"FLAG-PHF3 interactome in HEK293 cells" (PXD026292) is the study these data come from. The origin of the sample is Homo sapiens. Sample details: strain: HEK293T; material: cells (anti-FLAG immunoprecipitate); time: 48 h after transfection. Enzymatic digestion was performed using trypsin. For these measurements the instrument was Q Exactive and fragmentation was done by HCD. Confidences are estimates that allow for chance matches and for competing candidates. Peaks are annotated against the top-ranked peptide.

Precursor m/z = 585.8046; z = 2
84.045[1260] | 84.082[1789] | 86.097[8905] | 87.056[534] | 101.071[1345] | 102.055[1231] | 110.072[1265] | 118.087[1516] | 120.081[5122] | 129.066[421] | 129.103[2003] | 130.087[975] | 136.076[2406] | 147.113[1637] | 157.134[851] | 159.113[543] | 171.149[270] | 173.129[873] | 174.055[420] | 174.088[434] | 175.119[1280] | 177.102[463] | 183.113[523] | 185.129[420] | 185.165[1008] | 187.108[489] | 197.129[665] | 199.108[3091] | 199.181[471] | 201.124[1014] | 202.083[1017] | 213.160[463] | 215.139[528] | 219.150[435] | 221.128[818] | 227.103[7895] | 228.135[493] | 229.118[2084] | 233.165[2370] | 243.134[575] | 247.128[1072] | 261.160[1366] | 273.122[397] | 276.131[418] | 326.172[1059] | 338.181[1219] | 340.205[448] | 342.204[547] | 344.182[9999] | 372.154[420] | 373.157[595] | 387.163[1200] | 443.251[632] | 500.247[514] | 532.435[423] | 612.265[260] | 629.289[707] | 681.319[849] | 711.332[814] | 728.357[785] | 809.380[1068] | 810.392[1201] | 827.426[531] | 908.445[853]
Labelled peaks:
84.045: E-18 immonium
86.097: L/I immonium
87.056: a1
101.071: Q immonium
102.055: E immonium
118.087: y1
174.088: a2
202.083: b2
229.118: y2-18
247.128: y2
273.122: internal SGQ
326.172: y3-18
342.204: internal IEV
344.182: y3
387.163: b4
443.251: y4
500.247: b5
612.265: b6-17
629.289: b6
711.332: b7-17
728.357: b7
810.392: b8-17
827.426: b8
Putative peptide: NSGQIEVVPEV
Confidence: very strong
Calculated mass: 1169.5928 Da
Precursor error: +1.6 ppm
Intensity explained: 44%
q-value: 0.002
Source protein: PHD finger protein 3 (PHF3, Q92576)
Taxon: Homo sapiens
Precursor neutral mass: 1169.595 Da
Residues the ladder does not order: N1-S2, G3-Q4